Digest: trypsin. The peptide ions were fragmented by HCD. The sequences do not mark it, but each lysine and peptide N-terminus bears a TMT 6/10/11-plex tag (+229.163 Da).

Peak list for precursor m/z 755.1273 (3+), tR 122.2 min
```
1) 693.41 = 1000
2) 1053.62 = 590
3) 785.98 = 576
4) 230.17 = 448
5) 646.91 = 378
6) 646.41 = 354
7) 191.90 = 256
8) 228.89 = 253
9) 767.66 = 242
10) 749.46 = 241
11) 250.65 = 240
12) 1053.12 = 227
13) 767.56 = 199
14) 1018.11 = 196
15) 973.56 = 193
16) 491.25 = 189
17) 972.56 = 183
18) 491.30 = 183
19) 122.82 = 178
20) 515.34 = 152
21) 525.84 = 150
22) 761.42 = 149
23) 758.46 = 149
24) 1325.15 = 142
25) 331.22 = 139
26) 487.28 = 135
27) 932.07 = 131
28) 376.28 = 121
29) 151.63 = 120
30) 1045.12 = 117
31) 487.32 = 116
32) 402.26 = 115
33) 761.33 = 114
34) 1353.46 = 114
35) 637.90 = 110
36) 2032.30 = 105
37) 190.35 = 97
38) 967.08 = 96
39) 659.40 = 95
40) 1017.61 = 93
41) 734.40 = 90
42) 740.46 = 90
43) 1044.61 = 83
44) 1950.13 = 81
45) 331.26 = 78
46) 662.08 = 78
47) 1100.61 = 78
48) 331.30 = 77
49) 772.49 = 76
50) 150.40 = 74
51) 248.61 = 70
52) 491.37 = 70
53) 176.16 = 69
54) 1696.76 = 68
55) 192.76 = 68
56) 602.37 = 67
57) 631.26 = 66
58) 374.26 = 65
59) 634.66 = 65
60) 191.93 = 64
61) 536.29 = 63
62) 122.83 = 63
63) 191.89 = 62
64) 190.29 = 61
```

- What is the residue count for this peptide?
  15 residues.

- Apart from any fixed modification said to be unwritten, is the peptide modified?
  No modifications to list.

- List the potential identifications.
  TALSGVVDQLKPGYK (prob. 0.99)

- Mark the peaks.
  230.17 (tag ion) | 331.22 (b1) | 374.26 (a2) | 376.28 (y1) | 402.26 (b2) | 515.34 (b3) | 525.84 (y5++) | 602.37 (b4) | 637.90 (y7-NH3++) | 646.41 (y7++) | 646.91 (y7++ 13C) | 659.40 (b5) | 693.41 (y4) | 749.46 (precursor-NH3+++) | 758.46 (b6) | 785.98 (b11++) | 967.08 (y14++) | 972.56 (b8) | 973.56 (b8 13C) | 1100.61 (b9)

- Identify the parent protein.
  DUF1906 domain-containing protein (H0N82_01480, A0A853J0U9), residues 63 to 77; number of other genes with the same peptide: 1.